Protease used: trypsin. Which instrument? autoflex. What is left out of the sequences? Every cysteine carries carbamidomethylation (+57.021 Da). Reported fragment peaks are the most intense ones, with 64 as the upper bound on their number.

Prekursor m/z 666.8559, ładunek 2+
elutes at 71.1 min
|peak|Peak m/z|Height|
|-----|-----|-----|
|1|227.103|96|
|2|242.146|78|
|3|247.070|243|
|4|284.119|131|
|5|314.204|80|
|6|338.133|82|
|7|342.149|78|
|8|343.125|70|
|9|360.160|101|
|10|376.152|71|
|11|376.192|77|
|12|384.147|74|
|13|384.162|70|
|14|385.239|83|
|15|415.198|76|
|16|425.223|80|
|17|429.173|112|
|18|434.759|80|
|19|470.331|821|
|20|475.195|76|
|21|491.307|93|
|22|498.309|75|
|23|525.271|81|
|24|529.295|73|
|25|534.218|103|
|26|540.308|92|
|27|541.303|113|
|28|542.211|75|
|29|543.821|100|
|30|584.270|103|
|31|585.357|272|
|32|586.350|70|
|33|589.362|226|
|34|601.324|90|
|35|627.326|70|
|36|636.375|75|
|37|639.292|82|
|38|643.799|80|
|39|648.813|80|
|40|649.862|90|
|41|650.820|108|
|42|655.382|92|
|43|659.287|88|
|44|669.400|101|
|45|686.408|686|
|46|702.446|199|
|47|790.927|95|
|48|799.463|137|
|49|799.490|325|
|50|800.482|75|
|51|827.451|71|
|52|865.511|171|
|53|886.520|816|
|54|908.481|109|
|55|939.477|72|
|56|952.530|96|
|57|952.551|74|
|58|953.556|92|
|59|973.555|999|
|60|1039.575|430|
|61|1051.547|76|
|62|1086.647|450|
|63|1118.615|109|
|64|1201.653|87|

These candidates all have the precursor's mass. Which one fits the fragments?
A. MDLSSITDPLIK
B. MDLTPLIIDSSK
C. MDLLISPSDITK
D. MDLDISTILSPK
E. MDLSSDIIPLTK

A fits best.

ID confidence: 0.99
Annotation: y9 973.555, y4 470.331, y8 886.520, y6 686.408, y10 1086.647, y7 799.490, y5 585.357, b4-H2O 429.173, b5 534.218, b3 360.160, y10²⁺ 543.821, y11 1201.653, y8-H2O²⁺ 434.759, b3-H2O 342.149